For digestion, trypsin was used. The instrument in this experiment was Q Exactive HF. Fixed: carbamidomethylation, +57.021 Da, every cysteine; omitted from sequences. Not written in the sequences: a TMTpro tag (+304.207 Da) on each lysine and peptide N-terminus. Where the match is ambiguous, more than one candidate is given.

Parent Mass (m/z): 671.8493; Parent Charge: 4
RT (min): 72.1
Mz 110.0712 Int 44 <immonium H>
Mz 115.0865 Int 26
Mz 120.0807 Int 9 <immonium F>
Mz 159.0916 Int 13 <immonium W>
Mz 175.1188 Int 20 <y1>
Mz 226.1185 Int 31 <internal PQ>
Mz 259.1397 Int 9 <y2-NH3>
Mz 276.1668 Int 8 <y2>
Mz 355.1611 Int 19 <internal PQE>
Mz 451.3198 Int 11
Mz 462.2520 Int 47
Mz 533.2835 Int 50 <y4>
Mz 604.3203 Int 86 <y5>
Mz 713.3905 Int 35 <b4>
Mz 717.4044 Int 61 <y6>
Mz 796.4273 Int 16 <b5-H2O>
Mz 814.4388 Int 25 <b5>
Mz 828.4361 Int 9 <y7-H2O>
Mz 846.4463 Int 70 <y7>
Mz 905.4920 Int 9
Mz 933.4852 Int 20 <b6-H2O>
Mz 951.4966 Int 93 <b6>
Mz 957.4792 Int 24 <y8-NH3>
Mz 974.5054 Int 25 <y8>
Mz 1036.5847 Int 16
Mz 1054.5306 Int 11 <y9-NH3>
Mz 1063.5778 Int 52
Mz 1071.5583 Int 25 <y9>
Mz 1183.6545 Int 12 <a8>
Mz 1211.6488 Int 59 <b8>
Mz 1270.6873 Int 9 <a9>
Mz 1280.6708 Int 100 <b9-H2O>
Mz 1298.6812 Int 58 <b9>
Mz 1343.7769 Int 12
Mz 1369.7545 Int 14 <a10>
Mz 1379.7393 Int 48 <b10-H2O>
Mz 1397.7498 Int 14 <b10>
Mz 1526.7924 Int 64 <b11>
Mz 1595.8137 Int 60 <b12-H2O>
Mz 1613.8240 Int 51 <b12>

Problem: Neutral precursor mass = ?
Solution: 2683.368 Da, the result of (m/z minus 1.00728) times 4.

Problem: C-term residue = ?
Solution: R = arginine.

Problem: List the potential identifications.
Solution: HGVDTHLFSVESPQELAAWTR
Probability correct: 99%
Other contenders: none

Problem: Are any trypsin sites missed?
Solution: Count: 0.